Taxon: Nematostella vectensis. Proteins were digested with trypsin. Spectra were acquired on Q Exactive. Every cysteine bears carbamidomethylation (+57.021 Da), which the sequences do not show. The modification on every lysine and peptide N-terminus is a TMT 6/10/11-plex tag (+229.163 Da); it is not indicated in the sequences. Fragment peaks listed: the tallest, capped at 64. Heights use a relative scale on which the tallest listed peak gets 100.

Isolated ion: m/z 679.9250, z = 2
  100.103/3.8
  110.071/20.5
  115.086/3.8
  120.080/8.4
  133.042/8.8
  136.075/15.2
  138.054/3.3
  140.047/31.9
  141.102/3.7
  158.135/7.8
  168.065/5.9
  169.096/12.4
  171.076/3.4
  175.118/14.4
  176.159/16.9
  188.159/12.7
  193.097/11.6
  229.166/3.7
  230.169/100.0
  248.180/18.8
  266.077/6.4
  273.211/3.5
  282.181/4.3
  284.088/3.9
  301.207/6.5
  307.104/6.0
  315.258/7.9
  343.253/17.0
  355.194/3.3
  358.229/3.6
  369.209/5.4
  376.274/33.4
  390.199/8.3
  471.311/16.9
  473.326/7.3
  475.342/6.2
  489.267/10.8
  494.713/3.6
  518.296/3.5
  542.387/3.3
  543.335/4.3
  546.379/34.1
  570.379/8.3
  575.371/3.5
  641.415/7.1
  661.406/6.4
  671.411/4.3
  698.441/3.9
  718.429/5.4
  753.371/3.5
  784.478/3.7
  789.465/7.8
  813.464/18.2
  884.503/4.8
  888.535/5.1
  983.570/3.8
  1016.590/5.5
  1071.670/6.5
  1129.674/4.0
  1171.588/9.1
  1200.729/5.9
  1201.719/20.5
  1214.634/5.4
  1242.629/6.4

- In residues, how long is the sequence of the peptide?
  Residues: 9.

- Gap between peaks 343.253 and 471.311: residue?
  With a residue mass of 128.059, glutamine (Q) matches the gap of 128.058.

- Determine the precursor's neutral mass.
  A neutral mass of 1357.835 Da follows from (m/z − 1.00728) × 2.

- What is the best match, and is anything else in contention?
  {"LQVAGN[Deamidated]AVK": 0.99}

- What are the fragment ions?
  376.27: y1 | 475.34: y2 | 546.38: y3 | 661.41: y4 | 718.43: y5 | 789.47: y6 | 888.54: y7 | 1016.59: y8 | 343.25: b1 | 471.31: b2 | 570.38: b3 | 641.42: b4 | 698.44: b5 | 813.46: b6 | 884.50: b7 | 983.57: b8 | 315.26: a1 | 542.39: a3 | 671.41: prec-NH3^2 | 230.17: tag ion

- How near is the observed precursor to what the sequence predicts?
  Calc. m/z 679.9240, error +1.4 ppm.

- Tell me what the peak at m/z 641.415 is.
  Assignment for m/z 641.415: b4, i.e. the first 4 residues (LQVA), charge 1+.

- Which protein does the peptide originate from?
  Talin (NEMVEDRAFT_v1g159935, A7RL15), residues 2475 to 2483.